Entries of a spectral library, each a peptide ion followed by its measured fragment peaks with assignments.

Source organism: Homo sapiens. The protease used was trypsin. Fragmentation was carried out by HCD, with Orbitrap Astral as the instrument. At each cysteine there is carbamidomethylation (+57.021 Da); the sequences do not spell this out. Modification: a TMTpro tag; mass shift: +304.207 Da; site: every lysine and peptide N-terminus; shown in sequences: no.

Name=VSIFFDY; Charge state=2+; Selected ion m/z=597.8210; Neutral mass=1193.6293
120.080 [100] immonium F, 123.045 [3], 136.076 [20] immonium Y, 142.143 [2], 159.134 [2], 165.054 [7]
182.082 [21] y1, 193.095 [4], 197.128 [2], 199.073 [4], 199.179 [2], 201.123 [4] int SI
206.083 [2], 229.118 [4], 230.169 [4], 233.177 [4], 237.087 [3], 251.102 [6]
251.153 [2], 255.144 [2], 262.070 [7], 263.101 [14] int FD, 263.141 [3], 267.108 [3]
267.148 [5], 281.112 [3], 282.181 [5], 295.150 [6], 297.106 [2] y2, 304.231 [5]
315.166 [3], 321.192 [2], 331.222 [3], 343.161 [3], 358.143 [5], 371.200 [4]
376.288 [6] a1, 383.217 [8], 403.277 [2], 404.284 [17] b1, 408.268 [2], 410.171 [2] int FFD
417.275 [2], 418.306 [4], 430.266 [3], 436.263 [2], 446.217 [4], 448.312 [2]
452.324 [5], 464.334 [2], 465.751 [4], 472.299 [5], 473.240 [3], 473.303 [18] b2-18
479.182 [4], 484.189 [3], 491.314 [28] b2, 499.192 [2], 504.346 [4], 529.332 [3]
539.352 [3], 542.404 [5], 576.409 [11] a3, 586.383 [6] b3-18, 586.986 [10], 593.213 [2]
602.401 [6], 604.396 [42] b3, 619.283 [3], 632.395 [2], 638.377 [3], 643.458 [3]
652.850 [2], 653.338 [3], 673.389 [8], 689.468 [3], 706.474 [2], 709.296 [4]
715.505 [8], 723.476 [4] a4, 751.467 [14] b4, 766.375 [3], 815.551 [6], 835.525 [7]
843.853 [4], 844.549 [9], 870.533 [2], 898.529 [8] b5, 907.514 [3], 968.470 [2]
980.471 [7], 1013.565 [10] b6, 1034.592 [6], 1049.026 [14], 1049.551 [7], 1059.629 [9]
1074.489 [4], 1079.644 [3], 1195.685 [3], 1268.596 [9]
Estimated confidence: very likely

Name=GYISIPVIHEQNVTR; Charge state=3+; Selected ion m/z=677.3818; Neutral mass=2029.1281
110.071 [27] immonium H, 112.087 [5] immonium R-17, 120.081 [15], 136.076 [8] immonium Y, 158.091 [5] y1-17, 166.060 [7]
169.133 [25] int PV-28, 175.119 [20] y1, 197.128 [32] int PV, 223.154 [6], 230.169 [6], 233.184 [10]
239.114 [8], 276.165 [8] y2, 305.214 [5] cleaved tag, 310.212 [10] int IPV, 314.181 [5], 323.225 [4]
353.139 [4], 354.206 [15], 362.237 [8] b1, 362.721 [5], 383.213 [5], 388.288 [10]
410.248 [7], 410.749 [10], 414.173 [5], 424.210 [13], 435.728 [4], 442.220 [30] y7^2+
442.536 [4], 449.246 [4], 451.319 [18], 478.259 [8], 483.286 [7], 483.607 [6]
487.745 [4], 489.275 [9] y4, 497.306 [10] a2, 498.762 [9] y8^2+, 525.299 [53] b2, 548.370 [12]
554.254 [4], 554.848 [7], 562.352 [5], 576.327 [5], 576.370 [4], 596.825 [22] y10^2+
608.276 [5], 610.387 [6] a3, 617.334 [26] y5, 630.892 [8], 633.367 [4], 638.381 [40] b3
647.400 [5], 652.386 [6], 669.941 [4], 671.713 [6] parent-17^3+, 682.409 [5], 704.339 [5]
707.403 [37] b10^2+, 709.687 [8], 715.449 [5], 721.356 [6], 724.408 [7], 725.415 [77] b4
728.369 [11] y6-18, 739.393 [6], 746.378 [47] y6, 778.385 [5], 780.907 [4], 783.938 [4]
801.389 [7], 809.380 [6], 810.506 [6] a5, 820.489 [23] b5-18, 825.093 [5], 838.500 [27] b5
842.162 [5], 851.122 [4], 859.434 [5], 866.098 [6], 867.019 [4], 878.107 [8]
883.436 [66] y7, 889.726 [7], 924.501 [6], 931.489 [5], 935.411 [4], 935.552 [8] b6
996.519 [27] y8, 1034.618 [10] b7, 1095.587 [15] y9, 1112.568 [5], 1175.612 [5] y10-17, 1192.644 [100] y10
1193.663 [9], 1212.954 [13], 1305.717 [4] y11, 1392.763 [6] y12
Estimated confidence: near certain

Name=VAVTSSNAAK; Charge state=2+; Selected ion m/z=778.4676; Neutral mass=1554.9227
110.073 [11], 111.054 [8], 112.039 [7], 112.086 [8], 139.282 [8], 141.065 [10]
168.064 [11], 173.148 [7], 173.254 [7], 208.644 [15], 214.167 [9], 230.115 [7]
230.170 [38], 233.178 [10], 234.183 [20], 261.143 [10], 261.199 [7], 283.126 [9]
296.202 [7], 297.200 [8], 304.228 [8], 305.212 [60] cleaved tag, 345.199 [10], 376.288 [44] a1
388.288 [20], 404.289 [51] b1, 410.232 [11], 433.261 [20], 434.257 [17], 451.318 [62] y1
475.320 [100] b2, 483.292 [11], 500.260 [9], 512.340 [18], 514.223 [9], 517.887 [12]
522.359 [24] y2, 546.391 [18] a3, 562.292 [12], 574.386 [45] b3, 593.402 [7] y3, 636.292 [8]
651.229 [10], 655.368 [12], 665.418 [10], 675.438 [25] b4, 707.433 [26] y4, 710.366 [11]
734.473 [12] a5, 762.472 [25] b5, 764.386 [10], 769.473 [7] parent-18^2+, 770.911 [45], 770.957 [39]
773.877 [55], 785.528 [14], 790.368 [13], 803.487 [21], 818.434 [10], 849.506 [12] b6
851.407 [8], 858.533 [10], 871.925 [16], 881.501 [51] y6, 900.419 [10], 916.240 [9]
928.463 [13], 945.541 [10] b7-18, 963.536 [46] b7, 995.829 [15], 1018.607 [10], 1029.080 [25]
1034.572 [9] b8, 1057.610 [10], 1074.682 [9], 1077.632 [22], 1081.609 [11] y8, 1089.661 [11]
1105.610 [10] b9, 1108.629 [12], 1114.680 [14], 1152.656 [19] y9, 1234.698 [16], 1251.723 [8]
1258.690 [17], 1290.754 [18], 1326.394 [14], 1326.763 [9], 1352.297 [38], 1381.788 [14]
1382.795 [27], 1383.777 [12], 1394.827 [8], 1395.826 [75], 1396.178 [33], 1399.817 [10]
1399.939 [12], 1400.804 [11], 1400.849 [8], 1554.868 [8]
Estimated confidence: near certain

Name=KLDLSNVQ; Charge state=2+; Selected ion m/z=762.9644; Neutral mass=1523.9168
110.071 [7], 147.076 [25] y1, 173.091 [3], 173.150 [2], 186.123 [5], 202.083 [5]
214.117 [5], 230.169 [16], 233.179 [10], 246.145 [9] y2, 256.128 [2], 305.215 [11] cleaved tag
322.238 [4], 355.262 [6], 360.186 [4] y3, 369.263 [11], 388.288 [5], 411.804 [6]
423.238 [3], 425.804 [10], 433.697 [2], 434.319 [4], 451.320 [3], 459.268 [4]
483.316 [72], 525.863 [3], 539.856 [16] b4^2+, 546.375 [4], 554.404 [3], 569.374 [6]
574.369 [6] b5-18^2+, 576.379 [5], 580.390 [7], 582.402 [10], 583.376 [34] b5^2+, 605.366 [3]
609.394 [4], 617.395 [5], 617.887 [2], 625.389 [8], 626.397 [16], 631.392 [23] b6-18^2+
640.395 [100] b6^2+, 640.887 [8], 659.399 [2], 667.933 [3], 675.931 [8], 689.473 [6]
689.929 [13] b7^2+, 690.464 [5], 700.453 [2], 709.517 [3] a1, 723.851 [2], 733.449 [3]
734.438 [3], 736.523 [3], 737.513 [8] b1, 739.969 [3], 754.456 [3] parent-17^2+, 757.431 [2]
771.430 [2], 804.487 [7], 805.486 [11], 807.495 [3], 808.504 [9], 810.511 [14]
893.588 [3], 923.601 [5], 934.506 [2], 965.632 [11] b3, 1011.628 [2], 1058.599 [3]
1074.643 [3], 1078.649 [3], 1078.720 [4] b4, 1088.031 [3], 1101.638 [4], 1118.649 [13]
1121.692 [3], 1122.662 [9], 1124.669 [5], 1125.644 [3], 1176.698 [4], 1189.747 [3]
1194.732 [3], 1195.749 [3], 1204.707 [2], 1205.727 [3], 1217.718 [6], 1222.739 [3]
1223.732 [5], 1224.754 [3], 1279.788 [10] b6, 1349.783 [2], 1350.851 [3], 1352.786 [3]
1362.790 [4], 1363.797 [11], 1367.817 [7], 1369.805 [12]
Estimated confidence: near certain